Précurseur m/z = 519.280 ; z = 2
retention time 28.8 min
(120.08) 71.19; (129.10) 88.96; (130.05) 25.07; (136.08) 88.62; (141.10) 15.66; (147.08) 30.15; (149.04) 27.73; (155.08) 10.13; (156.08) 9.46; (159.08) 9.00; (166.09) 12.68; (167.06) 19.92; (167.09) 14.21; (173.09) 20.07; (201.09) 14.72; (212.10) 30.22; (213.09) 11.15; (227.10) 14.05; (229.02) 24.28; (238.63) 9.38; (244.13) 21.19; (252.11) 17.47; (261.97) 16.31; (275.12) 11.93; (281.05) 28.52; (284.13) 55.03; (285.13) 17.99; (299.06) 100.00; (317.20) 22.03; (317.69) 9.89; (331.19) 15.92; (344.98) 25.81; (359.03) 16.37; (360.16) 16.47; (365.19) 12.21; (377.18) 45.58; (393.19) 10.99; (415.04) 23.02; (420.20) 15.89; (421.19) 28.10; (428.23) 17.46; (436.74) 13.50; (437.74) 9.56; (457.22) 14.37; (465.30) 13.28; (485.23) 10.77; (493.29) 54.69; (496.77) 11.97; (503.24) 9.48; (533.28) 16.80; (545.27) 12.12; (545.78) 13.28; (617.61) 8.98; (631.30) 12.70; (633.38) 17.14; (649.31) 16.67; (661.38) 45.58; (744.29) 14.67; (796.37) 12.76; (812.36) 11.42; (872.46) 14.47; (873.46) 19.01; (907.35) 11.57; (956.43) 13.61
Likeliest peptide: KIGH[+57.0215]PAPNF, fair
Neutral mass: 1036.545 Da
Assignments:
| m/z | ion |
|---|---|
| 120.08 | imm. F |
| 166.09 | y1 |
| 238.63 | b4-NH3(2+) |
| 331.19 | b6(2+) |
| 360.16 | y3-NH3 |
| 365.19 | int(IGH[+57.0215]) |
| 377.18 | y3 |
| 428.23 | b8-NH3(2+) |
| 436.74 | b8(2+) |
| 493.29 | b4 |
| 545.27 | y5 |
| 633.38 | a6 |
| 661.38 | b6 |
| 796.37 | y7 |
| 872.46 | b8 |

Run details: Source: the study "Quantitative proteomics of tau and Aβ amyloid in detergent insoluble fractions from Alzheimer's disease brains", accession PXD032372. The sample was taken from Homo sapiens. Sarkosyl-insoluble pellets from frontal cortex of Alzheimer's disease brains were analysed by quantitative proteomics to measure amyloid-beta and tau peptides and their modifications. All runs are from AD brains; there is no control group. The sample: material: frontal cortex; clinical group: Alzheimer's disease. Peptides were generated by digestion with Lys-N. MS instrument: Orbitrap Eclipse | fragmentation: HCD.